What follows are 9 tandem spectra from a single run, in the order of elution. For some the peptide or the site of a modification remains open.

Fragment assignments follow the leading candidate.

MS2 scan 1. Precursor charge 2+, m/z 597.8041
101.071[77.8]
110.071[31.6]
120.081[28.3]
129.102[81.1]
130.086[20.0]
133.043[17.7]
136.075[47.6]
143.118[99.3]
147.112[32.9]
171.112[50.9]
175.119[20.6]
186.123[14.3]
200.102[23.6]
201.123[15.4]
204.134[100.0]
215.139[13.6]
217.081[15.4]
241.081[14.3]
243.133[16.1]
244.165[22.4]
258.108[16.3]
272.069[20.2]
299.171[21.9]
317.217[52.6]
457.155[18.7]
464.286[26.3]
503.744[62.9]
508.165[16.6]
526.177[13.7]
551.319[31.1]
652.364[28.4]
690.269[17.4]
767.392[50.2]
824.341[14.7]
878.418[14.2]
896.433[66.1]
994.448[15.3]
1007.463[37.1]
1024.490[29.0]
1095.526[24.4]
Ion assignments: 147.112 [y1] | 204.134 [y2] | 317.217 [y3] | 464.286 [y4] | 551.319 [y5] | 652.364 [y6] | 767.392 [y7] | 896.433 [y8] | 1024.490 [y9] | 1095.526 [y10] | 171.112 [b2] | 299.171 [b3] | 129.102 [y1-H2O] | 130.086 [y1-NH3] | 186.123 [y2-H2O] | 878.418 [y8-H2O] | 1007.463 [y9-NH3] | 503.744 [y9-H2O++] | 143.118 [a2] | 200.102 [int(AQ)] | 217.081 [int(DT)] | 258.108 [int(QE)] | 101.071 [imm Q] | 120.081 [imm F]
Best match: VAQEDTSFIGK [0.99]
PTMs: none; Protein: NADPH--cytochrome P450 reductase (LOC116303339, A0A6P8IPB5); Location: 56-66; Observed mass: 1193.594 Da

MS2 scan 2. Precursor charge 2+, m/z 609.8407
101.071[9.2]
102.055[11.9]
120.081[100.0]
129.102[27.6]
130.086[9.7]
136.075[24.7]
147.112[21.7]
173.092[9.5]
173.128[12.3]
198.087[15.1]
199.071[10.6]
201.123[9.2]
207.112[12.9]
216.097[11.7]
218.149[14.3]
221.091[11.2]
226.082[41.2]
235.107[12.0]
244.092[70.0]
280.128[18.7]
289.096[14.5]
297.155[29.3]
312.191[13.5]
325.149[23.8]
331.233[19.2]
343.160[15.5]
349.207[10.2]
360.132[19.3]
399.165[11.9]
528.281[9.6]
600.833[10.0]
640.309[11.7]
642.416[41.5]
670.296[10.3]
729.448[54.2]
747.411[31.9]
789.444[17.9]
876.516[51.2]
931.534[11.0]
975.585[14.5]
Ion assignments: 789.444 [y7] | 216.097 [b2] | 198.087 [b2-H2O] | 199.071 [b2-NH3] | 101.071 [a1] | 600.833 [precursor-H2O++] | 102.055 [imm E]
Best match: QSTLTEALSLR [0.60]
Observed mass: 1217.667 Da

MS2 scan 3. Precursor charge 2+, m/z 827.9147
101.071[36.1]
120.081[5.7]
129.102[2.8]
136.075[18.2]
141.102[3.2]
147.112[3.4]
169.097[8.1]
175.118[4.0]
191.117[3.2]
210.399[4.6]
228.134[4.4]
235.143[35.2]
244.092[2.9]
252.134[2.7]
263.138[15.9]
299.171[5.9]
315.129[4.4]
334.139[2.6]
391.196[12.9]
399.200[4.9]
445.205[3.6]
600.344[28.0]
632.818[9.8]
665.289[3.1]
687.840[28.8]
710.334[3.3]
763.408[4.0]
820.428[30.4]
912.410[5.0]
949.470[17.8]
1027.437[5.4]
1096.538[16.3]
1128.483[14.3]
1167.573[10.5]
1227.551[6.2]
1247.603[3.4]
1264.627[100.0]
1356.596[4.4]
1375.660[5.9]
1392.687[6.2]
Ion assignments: 175.118 [y1] | 600.344 [y5] | 763.408 [y6] | 820.428 [y7] | 949.470 [y8] | 1096.538 [y9] | 1167.573 [y10] | 1264.627 [y11] | 632.818 [y11++] | 1392.687 [y12] | 263.138 [b2] | 391.196 [b3] | 1247.603 [y11-NH3] | 1375.660 [y12-NH3] | 687.840 [y12-H2O++] | 235.143 [a2] | 141.102 [int(PA-CO)] | 169.097 [int(PA)] | 228.134 [int(VQ)] | 334.139 [int(FEG)] | 445.205 [int(PAFE)] | 665.289 [int(PAFEGY)] | 101.071 [imm Q] | 120.081 [imm F] | 136.075 [imm Y]
Best match: YVQPAFEGYPTLNR [0.99]
PTMs: none; Protein: U5 small nuclear ribonucleoprotein 200 kDa helicase (LOC116302199, A0A6P8IKU8); Location: 462-475; Observed mass: 1653.815 Da

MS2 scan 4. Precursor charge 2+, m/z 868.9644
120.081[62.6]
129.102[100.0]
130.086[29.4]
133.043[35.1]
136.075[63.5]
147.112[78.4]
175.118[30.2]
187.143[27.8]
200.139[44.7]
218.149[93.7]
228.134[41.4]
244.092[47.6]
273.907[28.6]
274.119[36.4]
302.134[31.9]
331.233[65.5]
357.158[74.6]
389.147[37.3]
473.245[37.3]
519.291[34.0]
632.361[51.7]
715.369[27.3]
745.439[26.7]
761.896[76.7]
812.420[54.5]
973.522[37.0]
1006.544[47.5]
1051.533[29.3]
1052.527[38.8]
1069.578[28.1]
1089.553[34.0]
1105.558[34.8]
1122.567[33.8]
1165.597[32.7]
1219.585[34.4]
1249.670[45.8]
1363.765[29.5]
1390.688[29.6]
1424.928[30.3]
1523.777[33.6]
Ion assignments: 147.112 [y1] | 218.149 [y2] | 331.233 [y3] | 632.361 [y6] | 745.439 [y7] | 1006.544 [y9] | 1249.670 [y11] | 761.896 [y13++] | 812.420 [y14++] | 1105.558 [b9] | 129.102 [y1-H2O] | 130.086 [y1-NH3] | 200.139 [y2-H2O] | 357.158 [b3-H2O] | 187.143 [a2] | 274.119 [int(C(cam)L)] | 302.134 [int(TAE)] | 389.147 [int(C(cam)LD)] | 120.081 [imm F] | 133.043 [imm C(cam)]
Best match: ITC(cam)LDKNFLTAELAK [0.99]
PTMs: carbamidomethylation on C3; Protein: Band 4.1-like protein 1 (LOC116288924, A0A6P8HGD4); Location: 33-47; Observed mass: 1735.914 Da

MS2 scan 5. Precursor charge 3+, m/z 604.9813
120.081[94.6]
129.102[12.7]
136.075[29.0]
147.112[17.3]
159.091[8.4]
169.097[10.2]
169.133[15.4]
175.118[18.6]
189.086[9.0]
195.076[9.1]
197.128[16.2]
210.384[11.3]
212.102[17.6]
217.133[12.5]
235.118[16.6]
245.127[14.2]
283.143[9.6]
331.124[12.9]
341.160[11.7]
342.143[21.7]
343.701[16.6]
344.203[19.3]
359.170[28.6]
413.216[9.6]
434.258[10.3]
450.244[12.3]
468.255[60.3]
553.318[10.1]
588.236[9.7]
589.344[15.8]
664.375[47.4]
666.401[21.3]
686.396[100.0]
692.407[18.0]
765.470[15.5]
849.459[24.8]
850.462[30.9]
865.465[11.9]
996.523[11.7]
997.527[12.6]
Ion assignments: 147.112 [y1] | 468.255 [y4] | 664.375 [y6] | 129.102 [y1-H2O] | 450.244 [y4-H2O] | 588.236 [b5-H2O] | 120.081 [imm F]
Best match: QDFNTPVFSIPVPHSK [0.60]
Observed mass: 1811.922 Da

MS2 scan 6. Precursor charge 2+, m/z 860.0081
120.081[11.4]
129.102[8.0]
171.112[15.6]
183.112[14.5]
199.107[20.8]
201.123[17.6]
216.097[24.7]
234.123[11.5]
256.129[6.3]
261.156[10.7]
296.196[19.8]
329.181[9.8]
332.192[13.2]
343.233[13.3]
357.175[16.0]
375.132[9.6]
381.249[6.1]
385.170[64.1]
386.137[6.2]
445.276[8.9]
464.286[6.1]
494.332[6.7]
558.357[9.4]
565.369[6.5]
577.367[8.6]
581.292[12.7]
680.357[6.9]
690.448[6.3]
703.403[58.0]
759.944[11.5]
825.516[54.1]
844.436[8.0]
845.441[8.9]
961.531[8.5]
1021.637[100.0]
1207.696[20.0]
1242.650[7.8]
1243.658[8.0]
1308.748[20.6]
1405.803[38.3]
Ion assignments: 261.156 [y2] | 332.192 [y3] | 445.276 [y4] | 558.357 [y5] | 825.516 [y8] | 1021.637 [y10] | 1207.696 [y12] | 1308.748 [y13] | 1405.803 [y14] | 703.403 [y14++] | 759.944 [y15++] | 201.123 [b2] | 129.102 [y1-H2O] | 183.112 [b2-H2O] | 296.196 [b3-H2O] | 680.357 [b7-H2O] | 171.112 [int(AV)] | 199.107 [int(PT)] | 256.129 [int(PTG)] | 381.249 [int(PAVL)] | 385.170 [int(PTGE)] | 464.286 [int(PVPAV)] | 494.332 [int(PAVLL)] | 565.369 [int(PAVLLA)] | 577.367 [int(PVPAVL)] | 581.292 [int(PTGEPV)]
Best match: VTLPTGEPVPAVLLANK [0.99]
PTMs: none; Protein: Ras-related protein Rab (LOC116290082, A0A6P8HJR0); Location: 114-130; Observed mass: 1718.002 Da

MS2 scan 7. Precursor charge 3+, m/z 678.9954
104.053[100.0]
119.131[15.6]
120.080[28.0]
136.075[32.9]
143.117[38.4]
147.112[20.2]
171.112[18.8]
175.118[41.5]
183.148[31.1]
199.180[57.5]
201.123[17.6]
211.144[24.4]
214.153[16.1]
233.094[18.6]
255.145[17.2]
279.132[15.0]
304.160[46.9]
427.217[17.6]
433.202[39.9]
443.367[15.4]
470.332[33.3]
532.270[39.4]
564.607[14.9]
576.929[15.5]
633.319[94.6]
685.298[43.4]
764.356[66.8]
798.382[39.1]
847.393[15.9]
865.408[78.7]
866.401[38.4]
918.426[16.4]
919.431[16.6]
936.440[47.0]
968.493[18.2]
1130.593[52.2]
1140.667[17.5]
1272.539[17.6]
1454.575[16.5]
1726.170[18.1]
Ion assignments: 175.118 [y1] | 304.160 [y2] | 433.202 [y3] | 532.270 [y4] | 633.319 [y5] | 764.356 [y6] | 865.408 [y7] | 936.440 [y8] | 171.112 [b2] | 968.493 [b9] | 847.393 [y7-H2O] | 918.426 [y8-H2O] | 143.117 [a2] | 183.148 [int(PL-CO)] | 201.123 [int(LS)] | 211.144 [int(PL)] | 233.094 [int(TM)] | 427.217 [int(PLSE)] | 685.298 [int(PLSEEE)] | 104.053 [imm M] | 919.431 [y8-H2O iso1]
Best match: VAPLSEEELMATMTVEER [0.99]
PTMs: none; Protein: Band 4.1-like protein 1 (LOC116288924, A0A6P8HGD4); Location: 404-421; Observed mass: 2033.964 Da

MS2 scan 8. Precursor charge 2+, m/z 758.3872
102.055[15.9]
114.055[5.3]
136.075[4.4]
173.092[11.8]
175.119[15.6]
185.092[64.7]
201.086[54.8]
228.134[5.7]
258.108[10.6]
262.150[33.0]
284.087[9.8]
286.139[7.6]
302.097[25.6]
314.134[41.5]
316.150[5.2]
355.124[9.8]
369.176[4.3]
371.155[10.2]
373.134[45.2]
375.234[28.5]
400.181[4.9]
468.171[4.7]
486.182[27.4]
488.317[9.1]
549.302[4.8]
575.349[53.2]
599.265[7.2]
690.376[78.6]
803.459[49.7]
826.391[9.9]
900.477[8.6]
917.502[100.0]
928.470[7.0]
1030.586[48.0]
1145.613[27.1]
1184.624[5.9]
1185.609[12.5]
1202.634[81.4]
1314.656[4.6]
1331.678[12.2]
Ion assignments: 175.119 [y1] | 262.150 [y2] | 375.234 [y3] | 488.317 [y4] | 575.349 [y5] | 690.376 [y6] | 803.459 [y7] | 917.502 [y8] | 1030.586 [y9] | 1145.613 [y10] | 1202.634 [y11] | 1331.678 [y12] | 114.055 [b1] | 185.092 [b2] | 314.134 [b3] | 371.155 [b4] | 486.182 [b5] | 599.265 [b6] | 826.391 [b8] | 900.477 [y8-NH3] | 1184.624 [y11-H2O] | 1185.609 [y11-NH3] | 1314.656 [y12-NH3] | 468.171 [b5-H2O] | 286.139 [a3] | 173.092 [int(AE-CO)] | 201.086 [int(AE)] | 228.134 [int(LN)] | 258.108 [int(AEG)] | 284.087 [int(EGD-H2O)] | 302.097 [int(EGD)] | 316.150 [int(IDS)] | 373.134 [int(AEGD)] | 400.181 [int(GDLN)] | 102.055 [imm E]
Best match: (ac)-AAEGDLNIDSIISR [0.99]
PTMs: acetylation on the N-terminus; Protein: Serine/threonine-protein phosphatase (LOC116287582, A0A6P8HBS2); Location: 2-15; Observed mass: 1514.760 Da

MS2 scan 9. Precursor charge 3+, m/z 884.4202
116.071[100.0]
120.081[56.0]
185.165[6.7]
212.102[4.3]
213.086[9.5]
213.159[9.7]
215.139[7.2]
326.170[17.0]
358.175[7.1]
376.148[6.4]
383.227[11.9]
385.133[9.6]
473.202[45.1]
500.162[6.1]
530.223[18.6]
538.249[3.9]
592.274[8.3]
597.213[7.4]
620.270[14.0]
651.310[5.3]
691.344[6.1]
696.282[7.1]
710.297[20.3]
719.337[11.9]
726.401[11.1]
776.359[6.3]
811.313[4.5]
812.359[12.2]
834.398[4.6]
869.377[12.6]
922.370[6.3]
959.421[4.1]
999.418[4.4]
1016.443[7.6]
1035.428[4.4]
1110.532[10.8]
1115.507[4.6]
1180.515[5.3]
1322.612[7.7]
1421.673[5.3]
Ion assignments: 116.071 [y1] | 215.139 [y2] | 834.398 [y7] | 213.159 [b2] | 726.401 [b7] | 1110.532 [b11] | 1322.612 [b13] | 1421.673 [b14] | 719.337 [y6-H2O] | 383.227 [b4-H2O] | 185.165 [a2] | 212.102 [int(PN)] | 213.086 [int(DP)] | 326.170 [int(PID)] | 358.175 [int(PPY)] | 376.148 [int(PYD)] | 385.133 [int(DPDG)] | 473.202 [int(PPYD)] | 538.249 [int(PIDPD)] | 597.213 [int(PDGDPD)] | 620.270 [int(PPYDF)] | 120.081 [imm F]
Best match: LVSTPIDPDGDPDVGPNAGPPYDFVP [0.90]
PTMs: none; Protein: Uncharacterized protein LOC116294985 (LOC116294985, A0A6P8I0Y9); Location: 1070-1095; Observed mass: 2650.239 Da

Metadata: Material from Actinia fragacea was analysed. Sample conditions: material: nematocysts; extract: SDT buffer protein extract, trypsin digest. The digest was prepared with trypsin. Acquisition instrument: Q Exactive HF.